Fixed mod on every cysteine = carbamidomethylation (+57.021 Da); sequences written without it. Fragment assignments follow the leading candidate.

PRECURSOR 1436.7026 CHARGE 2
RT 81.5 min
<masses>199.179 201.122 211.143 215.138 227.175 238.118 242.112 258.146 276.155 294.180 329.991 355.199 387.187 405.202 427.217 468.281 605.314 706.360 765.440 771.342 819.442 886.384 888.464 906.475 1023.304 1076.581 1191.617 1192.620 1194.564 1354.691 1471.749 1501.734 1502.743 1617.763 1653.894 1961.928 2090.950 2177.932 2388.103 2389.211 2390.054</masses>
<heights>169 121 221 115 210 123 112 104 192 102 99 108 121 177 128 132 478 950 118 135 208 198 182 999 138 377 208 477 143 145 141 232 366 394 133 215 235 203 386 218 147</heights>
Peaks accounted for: 199.179: a2 | 201.122: LS internal | 211.143: PL internal | 215.138: LT internal | 227.175: b2 | 258.146: y2-H2O | 276.155: y2 | 387.187: y3-H2O | 405.202: y3 | 427.217: PLSE internal | 468.281: b5-H2O | 605.314: y5 | 706.360: y6 | 819.442: y7 | 888.464: y8-H2O | 906.475: y8 | 1076.581: y10 | 1191.617: y11 | 1501.734: y13 | 1502.743: y13+i
Top candidate: LLTGTPLSESEQDFYDAVSITSLEEK
Match probability: 90%
PTMs: none
Formula: C126H198N28O48
Calculated mass: 2871.3913 Da
Mass error: -0.2 ppm
Bonds covered: 10 of 25
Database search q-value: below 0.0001
Protein: Uncharacterized protein (PHATRDRAFT_45609, B7FY95)
Organism: Phaeodactylum tricornutum
Residues the ladder does not order: T3-D13, F14-Y15, A17-V18, S22-L23, E25-K26

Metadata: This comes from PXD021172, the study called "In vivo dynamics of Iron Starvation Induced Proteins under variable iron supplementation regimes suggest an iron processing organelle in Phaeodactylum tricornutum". The material is from Phaeodactylum tricornutum. Experimental condition: material: cells. The peptides come from proteins digested with trypsin. The instrument in this experiment was Q Exactive Plus.